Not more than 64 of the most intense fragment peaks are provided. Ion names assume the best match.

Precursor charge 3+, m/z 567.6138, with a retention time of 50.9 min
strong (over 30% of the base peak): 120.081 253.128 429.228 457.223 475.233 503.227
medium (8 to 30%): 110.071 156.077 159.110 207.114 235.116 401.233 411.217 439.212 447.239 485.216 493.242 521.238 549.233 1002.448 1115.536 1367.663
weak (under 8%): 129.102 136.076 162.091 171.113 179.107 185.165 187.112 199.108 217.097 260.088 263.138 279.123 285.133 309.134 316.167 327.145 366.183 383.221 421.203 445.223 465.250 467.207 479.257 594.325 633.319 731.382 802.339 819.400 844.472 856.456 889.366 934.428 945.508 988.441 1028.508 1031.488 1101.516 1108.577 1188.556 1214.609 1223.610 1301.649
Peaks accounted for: 156.08: y1; 253.13: y2; 594.33: y5; 731.38: y6; 844.47: y7; 945.51: y8; 1108.58: y9; 1223.61: y10; 1367.66: y12; 421.20: b4; 217.10: b2-18; 316.17: b3-18; 207.11: a2; 260.09: internal-SGD; 479.26: internal-LHDI; 110.07: H immonium; 120.08: F immonium; 136.08: Y immonium
Potential peptides:
- FSVSGDYTLHDILPH (very strong, 99%)
Modifications: none | Theoretical neutral mass: 1699.8206 Da | Share of listed intensity explained: 26% | Bonds covered: 10 of 14

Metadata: Enzyme used for proteolysis: trypsin.